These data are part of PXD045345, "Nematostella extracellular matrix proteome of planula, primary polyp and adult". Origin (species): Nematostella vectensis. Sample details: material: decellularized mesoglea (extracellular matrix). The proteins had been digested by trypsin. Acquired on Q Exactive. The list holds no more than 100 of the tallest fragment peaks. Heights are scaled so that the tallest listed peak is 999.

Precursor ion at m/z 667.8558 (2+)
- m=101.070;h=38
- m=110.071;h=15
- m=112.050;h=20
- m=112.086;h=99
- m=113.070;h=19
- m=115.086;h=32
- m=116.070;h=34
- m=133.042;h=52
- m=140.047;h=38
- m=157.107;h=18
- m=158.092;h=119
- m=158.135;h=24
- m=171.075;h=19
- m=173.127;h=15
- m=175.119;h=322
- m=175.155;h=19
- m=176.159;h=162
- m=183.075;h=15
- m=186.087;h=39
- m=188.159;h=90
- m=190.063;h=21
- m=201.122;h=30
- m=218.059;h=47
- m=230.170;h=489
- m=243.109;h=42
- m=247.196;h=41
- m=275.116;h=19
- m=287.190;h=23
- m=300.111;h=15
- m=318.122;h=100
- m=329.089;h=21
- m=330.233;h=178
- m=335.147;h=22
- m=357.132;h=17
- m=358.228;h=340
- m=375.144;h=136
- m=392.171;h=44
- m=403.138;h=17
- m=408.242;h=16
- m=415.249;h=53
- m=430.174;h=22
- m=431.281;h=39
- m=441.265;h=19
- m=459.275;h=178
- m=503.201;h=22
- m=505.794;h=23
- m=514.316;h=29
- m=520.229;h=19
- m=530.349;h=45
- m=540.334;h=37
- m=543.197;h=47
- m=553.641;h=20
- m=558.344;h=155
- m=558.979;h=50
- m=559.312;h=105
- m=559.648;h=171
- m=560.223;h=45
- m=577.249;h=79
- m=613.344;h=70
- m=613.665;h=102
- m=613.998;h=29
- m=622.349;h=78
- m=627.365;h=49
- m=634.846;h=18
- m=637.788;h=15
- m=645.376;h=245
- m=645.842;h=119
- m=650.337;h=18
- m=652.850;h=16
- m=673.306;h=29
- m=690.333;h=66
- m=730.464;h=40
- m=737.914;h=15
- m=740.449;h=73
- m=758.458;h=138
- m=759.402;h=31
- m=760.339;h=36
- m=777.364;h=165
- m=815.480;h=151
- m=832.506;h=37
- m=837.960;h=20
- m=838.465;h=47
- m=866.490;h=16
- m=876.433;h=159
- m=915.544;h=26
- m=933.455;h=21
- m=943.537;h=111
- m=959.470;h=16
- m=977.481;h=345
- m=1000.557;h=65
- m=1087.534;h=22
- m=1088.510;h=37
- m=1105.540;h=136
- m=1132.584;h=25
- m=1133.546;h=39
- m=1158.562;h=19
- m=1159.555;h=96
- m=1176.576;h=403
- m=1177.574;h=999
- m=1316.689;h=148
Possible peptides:
* [+229.1629]-QTVSLGQGC[+57.0215]R	almost certain, 99%
Modifications: a TMT 6/10/11-plex tag on the N-terminus and carbamidomethylation on C9
Elemental formula: C51[13C]4H96N17[15N]O18S
Theoretical neutral mass: 1333.6975 Da
Precursor error: -0.4 ppm
Share of listed intensity explained: 55%
Backbone bonds with an ion: 9 of 9
Protein's organism: Nematostella vectensis
Ions assigned: {"101.070": "immonium Q", "112.086": "immonium R-17", "133.042": "immonium C(cam)", "157.107": "y1-18", "158.092": "y1-17", "173.127": "internal-TV-28", "175.119": "y1", "186.087": "internal-GQ", "190.063": "internal-GC[+57.0215]-28", "201.122": "internal-TV", "218.059": "internal-GC[+57.0215]", "230.170": "cleaved tag", "243.109": "internal-GQG", "318.122": "y2-17", "330.233": "a1", "335.147": "y2", "358.228": "b1", "375.144": "y3-17", "392.171": "y3", "403.138": "internal-GQGC[+57.0215]", "431.281": "a2", "441.265": "b2-18", "459.275": "b2", "503.201": "y4-17", "520.229": "y4", "530.349": "a3", "540.334": "b3-18", "558.344": "b3", "560.223": "y5-17", "577.249": "y5", "627.365": "b4-18", "645.376": "b4", "673.306": "y6-17", "690.333": "y6", "730.464": "a5", "740.449": "b5-18", "758.458": "b5", "760.339": "y7-17", "777.364": "y7", "815.480": "b6", "876.433": "y8", "915.544": "a7", "943.537": "b7", "959.470": "y9-18", "977.481": "y9", "1000.557": "b8"}